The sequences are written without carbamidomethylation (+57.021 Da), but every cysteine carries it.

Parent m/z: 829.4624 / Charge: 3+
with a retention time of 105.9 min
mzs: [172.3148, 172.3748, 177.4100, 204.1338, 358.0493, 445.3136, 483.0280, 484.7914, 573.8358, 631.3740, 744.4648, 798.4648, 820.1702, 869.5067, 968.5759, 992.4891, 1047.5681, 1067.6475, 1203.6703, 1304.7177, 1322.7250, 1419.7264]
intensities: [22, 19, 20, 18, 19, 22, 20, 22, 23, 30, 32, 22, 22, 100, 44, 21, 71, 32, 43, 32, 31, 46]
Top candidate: KLNDTLIAVVDTGVDSTLADLKGK
Chance of being right: 0.90
PTMs: none
Formula: C108H188N28O38
Monoisotopic mass: 2485.3639 Da
Error: +0.6 ppm
Explained intensity: 77%
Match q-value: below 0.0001
Order not fixed by the main ion series: K1-I7, G13-V14, D15-T17, A19-D20, L21-K22, G23-K24
Fragment matches:
m/z 204.1338: y2
m/z 445.3136: y4
m/z 631.3740: y6
m/z 744.4648: y7
m/z 1047.5681: y10
m/z 1203.6703: y12
m/z 1304.7177: y13
m/z 1419.7264: y14
m/z 798.4648: b7
m/z 869.5067: b8
m/z 968.5759: b9
m/z 484.7914: b9++
m/z 1067.6475: b10
m/z 1322.7250: b13-H2O

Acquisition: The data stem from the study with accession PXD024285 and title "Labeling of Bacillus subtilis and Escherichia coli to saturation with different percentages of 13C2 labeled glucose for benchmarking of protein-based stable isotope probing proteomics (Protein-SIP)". Species listed for the study: Escherichia coli and Bacillus subtilis subsp. subtilis 6051-HGW. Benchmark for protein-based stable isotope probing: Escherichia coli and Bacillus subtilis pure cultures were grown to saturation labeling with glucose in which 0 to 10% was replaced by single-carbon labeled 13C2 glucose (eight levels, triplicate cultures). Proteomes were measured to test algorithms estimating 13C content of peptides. Conditions of this sample: strain: ATCC 6051; material: cells; medium: Bacillus minimal medium with glucose; treatment: glucose-2-13C labeling; dose: 0% 13C2 glucose (natural abundance). The sample was digested using trypsin. Mass spectrometer Q Exactive Plus, fragmentation HCD.